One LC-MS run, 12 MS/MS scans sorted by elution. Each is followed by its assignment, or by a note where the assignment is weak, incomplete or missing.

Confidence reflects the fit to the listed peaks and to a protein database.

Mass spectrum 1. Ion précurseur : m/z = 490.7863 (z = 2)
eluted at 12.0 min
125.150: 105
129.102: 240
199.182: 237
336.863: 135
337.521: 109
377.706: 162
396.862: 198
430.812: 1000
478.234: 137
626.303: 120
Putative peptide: unidentified
Observed mass: 979.558 Da

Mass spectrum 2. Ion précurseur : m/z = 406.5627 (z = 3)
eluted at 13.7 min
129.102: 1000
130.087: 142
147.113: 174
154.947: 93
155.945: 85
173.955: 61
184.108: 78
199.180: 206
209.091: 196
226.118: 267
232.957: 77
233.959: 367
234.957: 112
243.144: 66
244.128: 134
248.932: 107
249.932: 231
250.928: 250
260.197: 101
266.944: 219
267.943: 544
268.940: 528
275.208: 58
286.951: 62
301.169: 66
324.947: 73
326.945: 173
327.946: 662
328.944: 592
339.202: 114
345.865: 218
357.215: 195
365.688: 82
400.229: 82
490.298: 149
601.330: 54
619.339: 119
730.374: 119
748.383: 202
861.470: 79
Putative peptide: DKIIEETNKK (99%)
Monoisotopic mass: 1216.6663 Da | Precursor mass error: -0.0 ppm | Intensity explained: 36% | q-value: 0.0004 | Observed mass: 1216.666 Da
Annotation:
129.102,y1-H2O
130.087,y1-NH3
147.113,y1
226.118,b2-H2O
244.128,b2
275.208,y2
301.169,y5-H2O++
339.202,b3-H2O
357.215,b3
365.688,y6-H2O++
490.298,y4
601.330,y5-H2O
619.339,y5
730.374,y6-H2O
748.383,y6
861.470,y7

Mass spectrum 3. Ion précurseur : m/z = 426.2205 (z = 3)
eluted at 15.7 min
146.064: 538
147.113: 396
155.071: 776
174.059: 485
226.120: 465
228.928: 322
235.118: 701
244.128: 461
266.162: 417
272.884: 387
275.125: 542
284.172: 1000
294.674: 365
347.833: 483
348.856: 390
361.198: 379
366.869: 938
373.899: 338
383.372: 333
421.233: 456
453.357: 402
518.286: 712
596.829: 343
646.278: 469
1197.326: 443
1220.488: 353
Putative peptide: [+42.0106]-MDKQTLPHHK (90%)
Monoisotopic mass: 1275.6394 Da | Precursor mass error: +0.2 ppm | Intensity explained: 31% | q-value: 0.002 | Observed mass: 1275.640 Da
Annotation:
146.064,a1
147.113,y1
174.059,b1
266.162,y2-H2O
284.172,y2
421.233,y3
518.286,y4

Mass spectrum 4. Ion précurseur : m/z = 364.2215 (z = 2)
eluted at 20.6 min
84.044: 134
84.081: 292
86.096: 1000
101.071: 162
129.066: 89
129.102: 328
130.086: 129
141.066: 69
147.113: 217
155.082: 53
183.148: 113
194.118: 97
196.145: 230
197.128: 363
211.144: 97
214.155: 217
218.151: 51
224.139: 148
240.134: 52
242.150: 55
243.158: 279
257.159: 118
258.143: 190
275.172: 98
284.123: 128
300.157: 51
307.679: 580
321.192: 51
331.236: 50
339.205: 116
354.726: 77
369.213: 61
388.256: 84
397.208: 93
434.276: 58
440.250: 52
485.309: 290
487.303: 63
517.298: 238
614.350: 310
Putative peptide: LPELGAK (95%)
Monoisotopic mass: 726.4276 Da | Precursor mass error: +1.2 ppm | Intensity explained: 64% | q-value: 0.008 | Observed mass: 726.428 Da
Annotation:
84.044,imm. E-H2O
84.081,imm. K-NH3
86.096,imm. L/I
101.071,internal GA-CO
129.066,internal GA
129.102,y1-H2O
130.086,y1-NH3
147.113,y1
183.148,a2
211.144,b2
218.151,y2
242.150,internal LGA
257.159,y3-H2O
258.143,y3-NH3
275.172,y3
300.157,internal ELG
307.679,y6++
388.256,y4
397.208,internal PELG
517.298,y5
614.350,y6

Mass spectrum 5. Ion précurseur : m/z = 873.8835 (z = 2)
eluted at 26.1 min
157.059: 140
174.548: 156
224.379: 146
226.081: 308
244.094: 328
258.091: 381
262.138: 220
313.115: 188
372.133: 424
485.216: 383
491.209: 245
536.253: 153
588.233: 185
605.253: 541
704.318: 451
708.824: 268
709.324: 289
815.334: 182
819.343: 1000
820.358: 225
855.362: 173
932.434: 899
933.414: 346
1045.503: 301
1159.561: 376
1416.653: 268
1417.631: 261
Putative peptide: ENSPC[+57.0215]NIIDVNNDDK (99%)
Monoisotopic mass: 1745.7526 Da | Precursor mass error: -0.1 ppm | Intensity explained: 82% | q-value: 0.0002 | Observed mass: 1745.752 Da
Annotation:
226.081,b2-H2O
244.094,b2
258.091,internal PC[+57.0215]
262.138,y2
313.115,b3-H2O
372.133,internal PC[+57.0215]N
485.216,internal PC[+57.0215]NI
491.209,y4
588.233,y5-NH3
605.253,y5
704.318,y6
708.824,y12++
709.324,y12++ 13C
815.334,b7
819.343,y7
932.434,y8
1045.503,y9
1159.561,y10
1416.653,y12

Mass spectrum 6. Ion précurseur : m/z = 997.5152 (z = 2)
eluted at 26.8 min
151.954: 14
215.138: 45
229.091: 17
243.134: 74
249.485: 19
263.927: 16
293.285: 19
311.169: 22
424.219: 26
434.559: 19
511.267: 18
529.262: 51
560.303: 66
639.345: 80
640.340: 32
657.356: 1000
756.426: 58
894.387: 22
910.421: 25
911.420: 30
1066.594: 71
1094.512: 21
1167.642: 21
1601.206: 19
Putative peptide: ELIENNNTPNVVPPTQSK (90%)
Monoisotopic mass: 1993.0116 Da | Precursor mass error: +2.1 ppm | Intensity explained: 88% | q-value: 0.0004 | Observed mass: 1993.016 Da
Annotation:
215.138,a2
229.091,internal NN
243.134,b2
311.169,internal PNV
424.219,internal PPTQ
560.303,y5
639.345,y6-H2O
640.340,y6-NH3
657.356,y6
756.426,y7
910.421,b8-H2O
911.420,b8-NH3
1066.594,y10
1167.642,y11

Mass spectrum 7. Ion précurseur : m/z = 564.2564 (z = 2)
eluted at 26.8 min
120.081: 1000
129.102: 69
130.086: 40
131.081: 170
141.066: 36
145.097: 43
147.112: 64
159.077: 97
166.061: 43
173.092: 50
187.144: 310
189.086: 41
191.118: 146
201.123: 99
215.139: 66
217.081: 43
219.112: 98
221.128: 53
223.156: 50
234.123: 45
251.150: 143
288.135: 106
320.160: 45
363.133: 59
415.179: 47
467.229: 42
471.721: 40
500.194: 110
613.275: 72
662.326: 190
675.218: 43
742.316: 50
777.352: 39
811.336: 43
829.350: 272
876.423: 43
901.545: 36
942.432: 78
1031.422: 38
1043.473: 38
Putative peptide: no reliable match
Observed mass: 1126.498 Da

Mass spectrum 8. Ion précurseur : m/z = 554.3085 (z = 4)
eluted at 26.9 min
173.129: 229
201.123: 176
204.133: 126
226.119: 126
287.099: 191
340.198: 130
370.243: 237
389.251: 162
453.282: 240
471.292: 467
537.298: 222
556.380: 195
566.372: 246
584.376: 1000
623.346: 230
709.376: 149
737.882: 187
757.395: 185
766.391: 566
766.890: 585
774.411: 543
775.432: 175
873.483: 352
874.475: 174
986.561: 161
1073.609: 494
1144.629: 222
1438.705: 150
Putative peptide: KGAITIVGGGDTASLVEQQNKK (99%)
Monoisotopic mass: 2213.2016 Da | Precursor mass error: +1.5 ppm | Intensity explained: 89% | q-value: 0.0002 | Observed mass: 2213.205 Da
Annotation:
173.129,internal SL-CO
201.123,internal SL
287.099,internal GGGD
370.243,b4
389.251,y3
453.282,b5-H2O
471.292,b5
537.298,y9++
556.380,a6
566.372,b6-H2O
584.376,b6
623.346,y11++
709.376,y13++
737.882,y14++
757.395,y6-NH3
766.391,y15++
766.890,y15++ 13C
774.411,y6
873.483,y7
986.561,y8
1073.609,y9
1144.629,y10

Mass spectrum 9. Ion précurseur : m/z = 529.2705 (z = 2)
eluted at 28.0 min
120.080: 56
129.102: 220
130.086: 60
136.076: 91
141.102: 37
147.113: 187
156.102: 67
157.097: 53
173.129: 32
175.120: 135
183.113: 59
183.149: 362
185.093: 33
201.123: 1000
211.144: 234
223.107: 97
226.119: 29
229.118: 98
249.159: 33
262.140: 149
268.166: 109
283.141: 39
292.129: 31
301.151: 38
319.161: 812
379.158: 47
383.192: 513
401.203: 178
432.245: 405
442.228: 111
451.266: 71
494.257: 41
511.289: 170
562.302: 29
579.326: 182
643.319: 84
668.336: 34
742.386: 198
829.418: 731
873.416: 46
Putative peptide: DISYQYLR (90%)
Monoisotopic mass: 1056.5240 Da | Precursor mass error: +2.3 ppm | Intensity explained: 37% | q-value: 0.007 | Observed mass: 1056.526 Da
Annotation:
136.076,imm. Y
175.120,y1
201.123,a2
229.118,b2
379.158,internal SYQ
451.266,y3
562.302,y4-NH3
579.326,y4
742.386,y5
829.418,y6

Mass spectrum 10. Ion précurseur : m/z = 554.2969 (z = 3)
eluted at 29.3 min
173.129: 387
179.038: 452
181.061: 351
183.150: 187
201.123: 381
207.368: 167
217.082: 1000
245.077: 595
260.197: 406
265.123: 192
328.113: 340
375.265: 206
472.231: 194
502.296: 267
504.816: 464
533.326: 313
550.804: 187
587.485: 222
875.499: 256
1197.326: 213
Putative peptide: DETVVNKNDISSVLK (90%)
Monoisotopic mass: 1659.8679 Da | Precursor mass error: +0.6 ppm | Intensity explained: 61% | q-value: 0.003 | Observed mass: 1659.869 Da
Annotation:
173.129,internal TV-CO
201.123,internal TV
217.082,a2
245.077,b2
260.197,y2
328.113,b3-H2O
502.296,y9++
533.326,y5
550.804,y10-NH3++
875.499,y8

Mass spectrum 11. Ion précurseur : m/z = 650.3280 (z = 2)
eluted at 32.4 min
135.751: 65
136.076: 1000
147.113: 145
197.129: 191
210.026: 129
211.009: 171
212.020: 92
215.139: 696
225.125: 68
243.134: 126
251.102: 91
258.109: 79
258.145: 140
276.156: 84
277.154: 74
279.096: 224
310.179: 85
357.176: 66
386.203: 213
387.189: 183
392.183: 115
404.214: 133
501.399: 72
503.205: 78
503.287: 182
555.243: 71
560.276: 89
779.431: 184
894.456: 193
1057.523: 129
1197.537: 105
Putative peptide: ELYDYLVQEK (99%)
Monoisotopic mass: 1298.6394 Da | Precursor mass error: +1.5 ppm | Intensity explained: 80% | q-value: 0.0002 | Observed mass: 1298.641 Da
Annotation:
136.076,imm. Y
147.113,y1
215.139,a2
225.125,b2-H2O
243.134,b2
251.102,internal YD-CO
258.109,internal QE
258.145,y2-H2O
276.156,y2
277.154,internal LY
279.096,internal YD
357.176,internal VQE
386.203,y3-H2O
387.189,y3-NH3
392.183,internal LYD
404.214,y3
503.287,y4
555.243,internal LYDY
779.431,y6
894.456,y7
1057.523,y8

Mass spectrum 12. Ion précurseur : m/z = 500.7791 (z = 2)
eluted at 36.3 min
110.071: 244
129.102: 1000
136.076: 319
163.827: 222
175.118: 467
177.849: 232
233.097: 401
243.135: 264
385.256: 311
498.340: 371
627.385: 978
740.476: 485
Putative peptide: EMIELPLR (95%)
Monoisotopic mass: 999.5423 Da | Precursor mass error: +1.3 ppm | Intensity explained: 62% | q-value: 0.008 | Observed mass: 999.544 Da
Annotation:
175.118,y1
233.097,a2
243.135,internal IE
385.256,y3
498.340,y4
627.385,y5
740.476,y6

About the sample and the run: The study asks how the CCCH zinc finger protein MD3 controls male gametocyte development in Plasmodium falciparum. Proximity labelling (BioID) of MD3 in gametocytes, followed by mass spectrometry of the biotinylated proteins, was used to map its interaction network. BioID proximity labelling in gametocytes, streptavidin enrichment of biotinylated proteins, then LC-MS/MS proteomics. Sample details: organism: Plasmodium falciparum. Peptides were generated by digestion with trypsin. Frag. method: HCD.